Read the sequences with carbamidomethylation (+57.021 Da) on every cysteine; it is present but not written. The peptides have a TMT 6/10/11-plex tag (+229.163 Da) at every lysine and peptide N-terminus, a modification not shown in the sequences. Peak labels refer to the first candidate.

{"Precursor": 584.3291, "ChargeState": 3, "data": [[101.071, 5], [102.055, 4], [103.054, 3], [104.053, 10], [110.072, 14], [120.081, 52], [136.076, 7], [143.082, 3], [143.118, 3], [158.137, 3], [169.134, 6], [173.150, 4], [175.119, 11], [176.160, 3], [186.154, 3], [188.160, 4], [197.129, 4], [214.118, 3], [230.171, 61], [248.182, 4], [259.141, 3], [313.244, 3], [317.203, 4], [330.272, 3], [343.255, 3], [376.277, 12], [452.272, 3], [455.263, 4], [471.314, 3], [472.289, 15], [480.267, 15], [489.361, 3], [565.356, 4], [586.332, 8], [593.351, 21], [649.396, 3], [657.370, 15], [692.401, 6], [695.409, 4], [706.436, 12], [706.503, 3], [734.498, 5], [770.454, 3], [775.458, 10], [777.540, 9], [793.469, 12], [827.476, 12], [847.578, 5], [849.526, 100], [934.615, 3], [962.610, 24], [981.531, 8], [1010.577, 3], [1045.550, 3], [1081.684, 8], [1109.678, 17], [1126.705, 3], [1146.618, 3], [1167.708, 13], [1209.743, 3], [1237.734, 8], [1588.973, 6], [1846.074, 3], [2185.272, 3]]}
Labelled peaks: 175.119 y1; 472.289 y4; 586.332 y5; 657.370 y6; 770.454 y7; 827.476 y8; 1045.550 y10; 317.203 b1; 480.267 b2; 593.351 b3; 706.436 b4; 793.469 b5; 981.531 b7; 259.141 y2-NH3; 455.263 y4-NH3; 775.458 b5-H2O; 452.272 a2; 565.356 a3; 104.053 imm M; 136.076 imm Y; 230.171 cleaved tag
ID: SYLLSMGIANPVTR (prob. 99%)
PTMs: only the fixed ones
Explained intensity: 39%
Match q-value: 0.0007
Organism: Homo sapiens
Neutral mass: 1749.965 Da
Stretches of unproven order: P11-T13

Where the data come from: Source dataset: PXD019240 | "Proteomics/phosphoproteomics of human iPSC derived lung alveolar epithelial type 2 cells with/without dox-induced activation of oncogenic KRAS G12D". Species: Homo sapiens. Sample conditions: strain: iPSC line with NKX2-1 GFP and SFTPC tdTomato reporters; material: iPSC-derived alveolar epithelial type 2 cells; genotype: doxycycline-inducible KRAS G12D in AAVS1; extract: whole proteome; tmt mix: doxycycline vs vehicle. Enzyme: trypsin. Mass spectrometer used: Q Exactive HF-X. The peak lists were processed by MaxQuant, which moves fragments of known charge to their 1+ m/z.